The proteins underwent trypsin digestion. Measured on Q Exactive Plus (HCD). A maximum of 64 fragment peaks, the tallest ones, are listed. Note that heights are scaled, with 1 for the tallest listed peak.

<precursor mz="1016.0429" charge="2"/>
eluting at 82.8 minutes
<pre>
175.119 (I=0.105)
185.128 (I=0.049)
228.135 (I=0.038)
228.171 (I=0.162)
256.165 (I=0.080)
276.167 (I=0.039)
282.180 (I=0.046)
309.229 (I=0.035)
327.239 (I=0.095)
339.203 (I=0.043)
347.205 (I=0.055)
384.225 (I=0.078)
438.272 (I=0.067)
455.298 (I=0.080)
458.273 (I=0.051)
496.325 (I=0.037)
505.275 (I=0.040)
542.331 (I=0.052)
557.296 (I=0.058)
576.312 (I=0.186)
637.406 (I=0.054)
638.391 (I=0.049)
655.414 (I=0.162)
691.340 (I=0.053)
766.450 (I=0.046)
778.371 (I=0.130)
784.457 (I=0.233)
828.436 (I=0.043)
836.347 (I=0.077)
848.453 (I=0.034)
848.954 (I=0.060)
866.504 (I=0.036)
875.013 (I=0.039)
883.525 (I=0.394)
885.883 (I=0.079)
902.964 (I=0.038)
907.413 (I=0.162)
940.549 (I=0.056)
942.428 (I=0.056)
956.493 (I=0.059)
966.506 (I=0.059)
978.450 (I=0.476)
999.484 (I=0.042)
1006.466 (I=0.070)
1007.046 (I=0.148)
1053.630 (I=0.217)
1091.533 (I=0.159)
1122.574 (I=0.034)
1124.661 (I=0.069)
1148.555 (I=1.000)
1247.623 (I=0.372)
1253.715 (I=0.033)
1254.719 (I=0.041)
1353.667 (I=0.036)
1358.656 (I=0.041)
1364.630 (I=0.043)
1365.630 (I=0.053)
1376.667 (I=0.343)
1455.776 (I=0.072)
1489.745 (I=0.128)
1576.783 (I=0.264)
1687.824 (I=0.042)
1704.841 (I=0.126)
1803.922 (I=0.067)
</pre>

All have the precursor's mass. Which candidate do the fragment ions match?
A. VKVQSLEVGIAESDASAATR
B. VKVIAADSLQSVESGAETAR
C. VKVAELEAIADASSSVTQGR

A fits best. Matched b and y fragment ions: 30 for A, 11 for B and 6 for C.

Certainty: 0.99
Fragment matches: 175.119 is y1 | 276.167 is y2 | 347.205 is y3 | 505.275 is y5 | 576.312 is y6 | 691.340 is y7 | 778.371 is y8 | 907.413 is y9 | 978.450 is y10 | 1091.533 is y11 | 1148.555 is y12 | 1247.623 is y13 | 1376.667 is y14 | 1489.745 is y15 | 1576.783 is y16 | 1704.841 is y17 | 1803.922 is y18 | 966.506 is y19^2 | 228.171 is b2 | 327.239 is b3 | 455.298 is b4 | 542.331 is b5 | 655.414 is b6 | 784.457 is b7 | 883.525 is b8 | 940.549 is b9 | 1053.630 is b10 | 1124.661 is b11 | 1253.715 is b12 | 1455.776 is b14 | 1358.656 is y14-H2O | 1687.824 is y17-NH3 | 309.229 is b3-H2O | 438.272 is b4-NH3 | 637.406 is b6-H2O | 638.391 is b6-NH3 | 766.450 is b7-H2O | 866.504 is b8-NH3 | 185.128 is internal IA | 228.135 is internal VQ | 1254.719 is b12 iso1